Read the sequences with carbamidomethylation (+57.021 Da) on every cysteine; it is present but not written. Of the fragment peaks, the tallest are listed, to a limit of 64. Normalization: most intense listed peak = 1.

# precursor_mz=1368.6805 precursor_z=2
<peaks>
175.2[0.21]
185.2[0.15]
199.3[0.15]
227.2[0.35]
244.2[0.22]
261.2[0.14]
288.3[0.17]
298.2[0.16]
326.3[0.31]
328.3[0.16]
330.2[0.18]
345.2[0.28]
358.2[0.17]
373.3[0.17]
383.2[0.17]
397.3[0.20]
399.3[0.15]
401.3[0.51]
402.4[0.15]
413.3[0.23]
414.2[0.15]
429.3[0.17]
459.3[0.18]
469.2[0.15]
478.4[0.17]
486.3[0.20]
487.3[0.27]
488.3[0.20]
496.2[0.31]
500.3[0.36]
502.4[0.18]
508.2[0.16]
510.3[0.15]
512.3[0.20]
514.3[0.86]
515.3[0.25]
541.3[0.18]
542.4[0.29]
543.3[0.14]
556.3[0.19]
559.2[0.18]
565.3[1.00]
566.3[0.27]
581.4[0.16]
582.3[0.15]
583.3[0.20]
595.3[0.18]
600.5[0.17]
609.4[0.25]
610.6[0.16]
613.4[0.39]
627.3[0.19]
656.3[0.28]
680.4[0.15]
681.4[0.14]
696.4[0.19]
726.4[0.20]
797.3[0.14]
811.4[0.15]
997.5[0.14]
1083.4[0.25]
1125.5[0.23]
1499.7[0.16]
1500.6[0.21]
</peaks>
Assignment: ILATDIVSPLDVPGFDNSAMDGYAVR - firm
PTMs: none
Theoretical neutral mass: 2735.3476 Da
Precursor error: -0.4 ppm
Matched intensity: 39%
Backbone bonds with an ion: 14 of 25
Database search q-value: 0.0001
Measured neutral mass: 2735.346 Da
Fragment matches: 175.2 [y1] | 199.3 [a2] | 227.2 [b2] | 298.2 [b3] | 345.2 [y3] | 399.3 [b4] | 486.3 [a5] | 496.2 [b5-H2O] | 508.2 [y4] | 514.3 [b5] | 515.3 [b5 isotope] | 565.3 [y5] | 566.3 [y5 isotope] | 609.4 [b6-H2O] | 627.3 [b6] | 680.4 [y6] | 726.4 [b7] | 811.4 [y7] | 1083.4 [y10] | 1499.7 [y14]

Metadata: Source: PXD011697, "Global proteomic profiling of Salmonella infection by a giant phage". Organism of origin: Salmonella phage SPN3US. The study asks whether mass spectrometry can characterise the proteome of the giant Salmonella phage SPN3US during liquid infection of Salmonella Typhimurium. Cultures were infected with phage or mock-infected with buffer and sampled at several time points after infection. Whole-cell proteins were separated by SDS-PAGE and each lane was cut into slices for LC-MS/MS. Experimental condition: material: cells; medium: M9CA medium with glucose. The digesting enzyme was trypsin. Instrument for these spectra: Orbitrap Fusion Lumos. Fragment masses are of low resolution, good to about 0.5 m/z.